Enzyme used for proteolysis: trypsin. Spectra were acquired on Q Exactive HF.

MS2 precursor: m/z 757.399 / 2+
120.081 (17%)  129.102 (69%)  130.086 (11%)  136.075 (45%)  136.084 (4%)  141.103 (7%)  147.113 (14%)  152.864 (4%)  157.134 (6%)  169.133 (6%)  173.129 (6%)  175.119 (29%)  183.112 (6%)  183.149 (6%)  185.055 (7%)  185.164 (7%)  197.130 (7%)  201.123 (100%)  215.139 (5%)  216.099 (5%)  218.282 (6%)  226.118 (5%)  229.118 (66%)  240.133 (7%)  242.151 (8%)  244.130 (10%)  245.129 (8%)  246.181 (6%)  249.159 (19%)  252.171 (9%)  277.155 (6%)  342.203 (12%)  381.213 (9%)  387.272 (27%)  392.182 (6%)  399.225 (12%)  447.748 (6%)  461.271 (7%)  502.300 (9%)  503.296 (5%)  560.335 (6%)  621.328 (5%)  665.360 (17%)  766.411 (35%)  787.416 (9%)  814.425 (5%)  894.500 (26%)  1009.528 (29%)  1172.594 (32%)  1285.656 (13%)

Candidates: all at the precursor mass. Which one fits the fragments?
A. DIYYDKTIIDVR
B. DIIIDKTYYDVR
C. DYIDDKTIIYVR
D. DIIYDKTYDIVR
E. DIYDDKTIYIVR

D.

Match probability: 99%
Ions assigned: 201.123 -> a2, 229.118 -> b2, 136.075 -> imm. Y, 766.411 -> y6, 1172.594 -> y9, 175.119 -> y1, 1009.528 -> y8, 387.272 -> y3, 894.500 -> y7, 249.159 -> IY-CO internal, 665.360 -> y5, 342.203 -> b3, 244.130 -> DK internal, 502.300 -> y4, 392.182 -> IYD internal, 277.155 -> IY internal, 447.748 -> y7(2+)